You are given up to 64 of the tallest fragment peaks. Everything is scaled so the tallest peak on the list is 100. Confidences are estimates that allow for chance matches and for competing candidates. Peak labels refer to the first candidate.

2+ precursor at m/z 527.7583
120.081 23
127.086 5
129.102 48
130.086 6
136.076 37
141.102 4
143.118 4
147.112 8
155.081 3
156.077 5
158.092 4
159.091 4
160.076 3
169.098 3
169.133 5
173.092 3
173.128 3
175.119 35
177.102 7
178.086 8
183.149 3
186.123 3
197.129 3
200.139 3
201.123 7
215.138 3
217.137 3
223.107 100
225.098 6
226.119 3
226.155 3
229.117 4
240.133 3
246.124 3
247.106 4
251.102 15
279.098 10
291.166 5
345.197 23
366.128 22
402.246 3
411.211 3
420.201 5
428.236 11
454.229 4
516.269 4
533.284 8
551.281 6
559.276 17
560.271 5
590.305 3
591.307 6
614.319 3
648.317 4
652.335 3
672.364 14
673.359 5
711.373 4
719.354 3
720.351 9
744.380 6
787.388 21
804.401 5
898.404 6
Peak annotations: -
Possible sequences: unknown

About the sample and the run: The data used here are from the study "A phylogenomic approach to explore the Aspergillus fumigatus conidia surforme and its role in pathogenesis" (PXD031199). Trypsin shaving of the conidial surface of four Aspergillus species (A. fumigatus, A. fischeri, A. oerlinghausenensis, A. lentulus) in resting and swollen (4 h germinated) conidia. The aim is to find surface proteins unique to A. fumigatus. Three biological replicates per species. Sample details: material: conidial surface peptides (trypsin shaving); medium: potato dextrose agar. The sample was digested using trypsin. The experiment used Q Exactive HF as its mass spectrometer.